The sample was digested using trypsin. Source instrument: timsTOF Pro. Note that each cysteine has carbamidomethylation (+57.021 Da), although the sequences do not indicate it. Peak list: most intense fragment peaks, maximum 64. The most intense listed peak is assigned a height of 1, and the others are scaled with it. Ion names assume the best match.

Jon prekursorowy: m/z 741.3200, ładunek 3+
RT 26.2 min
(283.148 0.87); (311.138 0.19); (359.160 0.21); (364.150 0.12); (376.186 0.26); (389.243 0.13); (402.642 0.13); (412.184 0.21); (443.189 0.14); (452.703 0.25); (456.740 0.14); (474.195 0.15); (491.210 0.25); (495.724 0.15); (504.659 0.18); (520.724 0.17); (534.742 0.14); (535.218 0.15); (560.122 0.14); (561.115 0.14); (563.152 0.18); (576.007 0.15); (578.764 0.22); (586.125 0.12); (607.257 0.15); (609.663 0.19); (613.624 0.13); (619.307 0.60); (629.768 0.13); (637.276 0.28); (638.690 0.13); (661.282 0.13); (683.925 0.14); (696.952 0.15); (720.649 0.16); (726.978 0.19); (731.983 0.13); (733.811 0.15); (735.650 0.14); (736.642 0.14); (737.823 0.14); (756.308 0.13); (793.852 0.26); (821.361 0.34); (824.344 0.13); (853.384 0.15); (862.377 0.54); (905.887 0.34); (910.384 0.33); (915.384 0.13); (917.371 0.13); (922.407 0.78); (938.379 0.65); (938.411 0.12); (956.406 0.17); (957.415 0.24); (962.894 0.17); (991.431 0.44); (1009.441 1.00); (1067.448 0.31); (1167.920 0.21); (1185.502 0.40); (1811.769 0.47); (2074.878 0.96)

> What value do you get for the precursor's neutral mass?
By the relation M = (m/z − 1.00728) × 3, M is 2220.938 Da.

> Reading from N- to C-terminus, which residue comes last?
It is lysine (K).

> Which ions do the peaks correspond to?
376.186 [y3 +NDK] | 491.210 [y4 +D] | 619.307 [y5 +K] | 821.361 [y7 +SD] | 922.407 [y8 +T] | 1009.441 [y9 +S] | 578.764 [y10^2 +F] | 793.852 [y14^2] | 862.377 [y15^2 +H] | 905.887 [y16^2 +S] | 956.406 [y17^2 +T] | 2074.878 [y18 +Y] | 311.138 [b2 +FY] | 412.184 [b3 +T] | 938.379 [b8] | 607.257 [b10^2 +QF] | 359.160 [y3-NH3] | 452.703 [y8-H2O^2] | 991.431 [y9-H2O] | 915.384 [b16-NH3^2] | 283.148 [a2] | 910.384 [a8] | 735.650 [parent-NH3^3]

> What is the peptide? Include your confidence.
FYTSHNGMQFSTSDKDNDK
Assignment confidence: 0.99

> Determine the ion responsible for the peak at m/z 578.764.
The peak at m/z 578.764 is y10^2: the last 10 residues (FSTSDKDNDK), charge 2+.

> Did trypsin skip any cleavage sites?
1, after K15.

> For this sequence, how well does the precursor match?
theoretical_mz=741.3200; error=0.0 ppm.